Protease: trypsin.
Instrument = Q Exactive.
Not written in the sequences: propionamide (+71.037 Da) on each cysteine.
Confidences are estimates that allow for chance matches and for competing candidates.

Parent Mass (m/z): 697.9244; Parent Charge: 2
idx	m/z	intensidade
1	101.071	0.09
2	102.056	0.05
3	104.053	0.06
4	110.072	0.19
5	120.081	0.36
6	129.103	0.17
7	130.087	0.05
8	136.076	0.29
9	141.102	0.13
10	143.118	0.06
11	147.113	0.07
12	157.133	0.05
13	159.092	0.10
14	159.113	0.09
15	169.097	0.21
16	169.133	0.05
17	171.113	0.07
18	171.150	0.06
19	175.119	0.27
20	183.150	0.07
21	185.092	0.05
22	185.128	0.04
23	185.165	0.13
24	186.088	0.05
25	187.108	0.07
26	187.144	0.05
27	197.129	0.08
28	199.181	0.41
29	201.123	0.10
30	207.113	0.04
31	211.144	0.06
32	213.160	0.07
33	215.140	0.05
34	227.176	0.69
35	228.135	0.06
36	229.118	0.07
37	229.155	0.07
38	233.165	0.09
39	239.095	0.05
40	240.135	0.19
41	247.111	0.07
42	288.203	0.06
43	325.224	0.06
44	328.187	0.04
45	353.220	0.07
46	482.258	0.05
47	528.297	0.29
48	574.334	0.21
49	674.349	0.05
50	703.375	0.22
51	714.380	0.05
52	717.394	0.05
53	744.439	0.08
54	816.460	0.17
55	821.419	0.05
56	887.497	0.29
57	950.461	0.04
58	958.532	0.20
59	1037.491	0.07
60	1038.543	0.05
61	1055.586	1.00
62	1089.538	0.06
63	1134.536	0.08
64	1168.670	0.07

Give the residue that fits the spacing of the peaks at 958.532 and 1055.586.
The distance between the peaks is 97.054, which fits the residue mass of proline (P), 97.053.

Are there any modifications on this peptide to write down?
No, there is none to report.

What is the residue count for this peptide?
Number of residues: 13.

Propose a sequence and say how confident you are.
{"ILIPAALEGQITR": "99%"}

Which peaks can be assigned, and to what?
1055.586 y10 | 227.176 b2 | 199.181 a2 | 887.497 y8 | 528.297 y10^2+ | 175.119 y1 | 703.375 y6 | 169.097 int PA | 574.334 y5 | 958.532 y9 | 240.135 int PAA | 816.460 y7 | 141.102 int PA-CO | 101.071 Q immonium | 197.129 int IT-H2O | 1168.670 y11 | 353.220 int IPAA | 183.150 int IP-CO | 211.144 int IP | 102.056 E immonium | 186.088 int GQ | 157.133 int AL-CO | 215.140 int IT | 187.144 int IT-CO | 185.128 int AL